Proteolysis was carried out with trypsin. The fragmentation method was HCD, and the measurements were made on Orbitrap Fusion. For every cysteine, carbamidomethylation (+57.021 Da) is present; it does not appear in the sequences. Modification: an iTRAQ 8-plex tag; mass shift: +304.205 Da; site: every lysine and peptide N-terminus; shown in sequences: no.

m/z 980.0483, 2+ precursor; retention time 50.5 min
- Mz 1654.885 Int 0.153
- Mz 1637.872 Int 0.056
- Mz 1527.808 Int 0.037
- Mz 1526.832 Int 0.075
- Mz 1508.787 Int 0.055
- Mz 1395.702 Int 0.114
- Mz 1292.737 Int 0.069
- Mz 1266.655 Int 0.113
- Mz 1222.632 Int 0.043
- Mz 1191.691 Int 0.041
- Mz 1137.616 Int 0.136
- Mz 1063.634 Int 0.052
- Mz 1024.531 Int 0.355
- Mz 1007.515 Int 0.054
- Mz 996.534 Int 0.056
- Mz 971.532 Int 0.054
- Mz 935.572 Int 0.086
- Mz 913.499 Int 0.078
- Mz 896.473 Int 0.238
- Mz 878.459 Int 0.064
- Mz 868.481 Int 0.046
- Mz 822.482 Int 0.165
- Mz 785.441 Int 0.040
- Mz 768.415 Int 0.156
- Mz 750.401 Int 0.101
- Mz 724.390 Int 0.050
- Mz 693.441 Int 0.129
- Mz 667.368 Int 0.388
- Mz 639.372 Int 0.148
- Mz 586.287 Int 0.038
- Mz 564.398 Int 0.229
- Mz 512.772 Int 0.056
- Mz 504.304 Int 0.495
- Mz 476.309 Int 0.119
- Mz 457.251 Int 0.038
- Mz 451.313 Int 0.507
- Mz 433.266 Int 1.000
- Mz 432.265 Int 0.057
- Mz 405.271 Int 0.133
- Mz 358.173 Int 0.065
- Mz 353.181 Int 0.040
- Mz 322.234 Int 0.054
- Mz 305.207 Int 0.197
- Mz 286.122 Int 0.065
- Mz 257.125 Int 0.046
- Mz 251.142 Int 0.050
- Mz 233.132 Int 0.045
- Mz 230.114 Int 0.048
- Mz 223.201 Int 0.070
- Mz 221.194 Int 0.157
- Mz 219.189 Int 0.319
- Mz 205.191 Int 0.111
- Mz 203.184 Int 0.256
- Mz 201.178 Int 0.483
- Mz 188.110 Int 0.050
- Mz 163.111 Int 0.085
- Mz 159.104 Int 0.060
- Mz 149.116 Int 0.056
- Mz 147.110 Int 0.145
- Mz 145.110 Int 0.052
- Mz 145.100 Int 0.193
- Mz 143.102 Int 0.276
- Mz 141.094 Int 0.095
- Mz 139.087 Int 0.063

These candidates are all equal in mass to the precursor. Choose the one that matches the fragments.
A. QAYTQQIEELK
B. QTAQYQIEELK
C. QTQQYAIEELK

Candidate A, QAYTQQIEELK. b and y ion matches: 19 for A, 14 for B and 12 for C.

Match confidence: 99%
Labelled peaks: 230.114 is int TQ; 257.125 is int QQ; 358.173 is int TQQ; 405.271 is a1; 433.266 is b1; 451.313 is y1; 476.309 is a2; 504.304 is b2; 564.398 is y2; 639.372 is a3; 667.368 is b3; 693.441 is y3; 750.401 is b4-H2O; 768.415 is b4; 822.482 is y4; 868.481 is a5; 878.459 is b5-H2O; 896.473 is b5; 935.572 is y5; 971.532 is p-NH3++; 996.534 is a6; 1007.515 is b6-NH3; 1024.531 is b6; 1063.634 is y6; 1137.616 is b7; 1191.691 is y7; 1266.655 is b8; 1292.737 is y8; 1395.702 is b9; 1508.787 is b10; 1526.832 is y10